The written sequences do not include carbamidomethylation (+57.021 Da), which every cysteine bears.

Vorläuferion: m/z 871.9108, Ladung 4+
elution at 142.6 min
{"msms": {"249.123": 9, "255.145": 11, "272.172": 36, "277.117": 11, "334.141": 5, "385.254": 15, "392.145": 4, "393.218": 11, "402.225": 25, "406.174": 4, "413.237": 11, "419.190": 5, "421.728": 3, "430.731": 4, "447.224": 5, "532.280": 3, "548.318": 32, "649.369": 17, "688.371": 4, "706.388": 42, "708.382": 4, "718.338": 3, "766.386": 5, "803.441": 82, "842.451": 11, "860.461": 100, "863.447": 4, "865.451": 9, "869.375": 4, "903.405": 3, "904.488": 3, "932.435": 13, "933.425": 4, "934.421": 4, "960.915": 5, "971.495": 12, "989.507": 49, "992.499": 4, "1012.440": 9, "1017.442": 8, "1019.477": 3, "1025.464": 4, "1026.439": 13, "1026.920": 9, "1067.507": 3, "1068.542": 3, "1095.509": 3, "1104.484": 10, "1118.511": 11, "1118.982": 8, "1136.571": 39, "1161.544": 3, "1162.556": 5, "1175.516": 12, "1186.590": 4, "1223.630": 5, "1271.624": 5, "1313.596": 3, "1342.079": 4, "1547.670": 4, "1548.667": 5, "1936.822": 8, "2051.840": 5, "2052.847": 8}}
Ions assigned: y2 +PR at 272.172; y3 +I at 385.254; y4 +Y at 548.318; y5 +T at 649.369; y6 +G at 706.388; y7 +P at 803.441; y7^2 at 402.225; y8 +G at 860.461; y8^2 at 430.731; y9 +E at 989.507; y10 +F at 1136.571; b4 at 413.237; b16^2 at 903.405; b17^2 +D at 960.915; b18^2 +E at 1025.464; y2-17 at 255.145; y6-18 at 688.371; y7-18^2 at 393.218; y8-18 at 842.451; y8-18^2 at 421.728; y9-18 at 971.495; int(FE-28) at 249.123; int(FE) at 277.117; int(FEG) at 334.141; int(DFE) at 392.145; int(PGTY) at 419.190; int(LFEG) at 447.224
Leading candidate: AILDFEDDDEEKRTAGDEWLFEGPGTYIPR, highly likely
Modifications: none
Explained intensity: 72%
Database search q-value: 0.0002
Precursor neutral mass: 3483.614 Da

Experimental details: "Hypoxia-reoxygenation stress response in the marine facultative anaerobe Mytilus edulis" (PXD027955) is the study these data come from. The sample analysed here came from Mytilus edulis. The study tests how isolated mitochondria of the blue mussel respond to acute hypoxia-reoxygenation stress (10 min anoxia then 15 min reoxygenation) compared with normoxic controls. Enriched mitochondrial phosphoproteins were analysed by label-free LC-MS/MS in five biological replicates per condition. Sample conditions: material: digestive gland mitochondria; extract: phosphoprotein enrichment; treatment: hypoxia-reoxygenation (10 min anoxia, 15 min reoxygenation). The enzyme used for digestion was trypsin. Instrument: Q Exactive.